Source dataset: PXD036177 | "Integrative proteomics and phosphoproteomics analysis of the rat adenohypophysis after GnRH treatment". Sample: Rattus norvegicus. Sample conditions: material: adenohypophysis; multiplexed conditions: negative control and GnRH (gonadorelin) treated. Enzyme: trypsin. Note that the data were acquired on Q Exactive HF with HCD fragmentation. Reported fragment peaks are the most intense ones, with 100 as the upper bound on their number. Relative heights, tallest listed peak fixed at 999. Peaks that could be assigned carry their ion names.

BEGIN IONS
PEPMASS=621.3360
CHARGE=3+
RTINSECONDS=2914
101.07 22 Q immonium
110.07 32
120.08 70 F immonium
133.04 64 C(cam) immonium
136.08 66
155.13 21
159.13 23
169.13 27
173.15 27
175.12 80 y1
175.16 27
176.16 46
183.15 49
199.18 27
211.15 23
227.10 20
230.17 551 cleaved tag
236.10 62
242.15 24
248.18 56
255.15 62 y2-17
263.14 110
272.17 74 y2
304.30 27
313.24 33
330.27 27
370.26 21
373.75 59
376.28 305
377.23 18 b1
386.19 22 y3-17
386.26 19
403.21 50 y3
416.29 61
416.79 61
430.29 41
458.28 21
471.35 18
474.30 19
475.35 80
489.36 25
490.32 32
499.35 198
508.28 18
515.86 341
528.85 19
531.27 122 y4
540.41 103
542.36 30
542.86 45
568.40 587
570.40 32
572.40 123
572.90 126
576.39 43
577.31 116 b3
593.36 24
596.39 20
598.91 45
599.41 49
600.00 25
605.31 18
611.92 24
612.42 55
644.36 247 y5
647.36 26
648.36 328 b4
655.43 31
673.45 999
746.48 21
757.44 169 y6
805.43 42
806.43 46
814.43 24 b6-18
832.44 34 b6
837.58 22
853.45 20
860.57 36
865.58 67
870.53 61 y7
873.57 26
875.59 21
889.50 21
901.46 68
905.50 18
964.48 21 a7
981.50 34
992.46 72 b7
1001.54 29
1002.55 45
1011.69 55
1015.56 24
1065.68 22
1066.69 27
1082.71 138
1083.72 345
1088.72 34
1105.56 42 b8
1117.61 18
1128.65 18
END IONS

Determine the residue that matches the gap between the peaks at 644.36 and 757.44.
Gap 113.08: leucine or isoleucine (L/I), residue mass 113.08.

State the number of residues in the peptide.
The peptide has 14 residues.

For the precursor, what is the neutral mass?
Evaluating 3 × (m/z − 1.00728) gives 1860.986 Da.

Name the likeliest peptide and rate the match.
[TMT6plex]-FAEAPSC[Carbamidomethyl]LIIQMPR
Posterior probability: 0.99

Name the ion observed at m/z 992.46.
Assignment for m/z 992.46: b7, i.e. the first 7 residues (FAEAPSC), charge 1+.

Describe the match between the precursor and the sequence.
m/z calculated: 621.3337. Resulting error: +3.7 ppm.

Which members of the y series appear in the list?
y1, y2, y3, y4, y5, y6 and y7.

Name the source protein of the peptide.
Ubiquitin carboxyl-terminal hydrolase CYLD (Cyld, Q66H62), residues 742 to 755.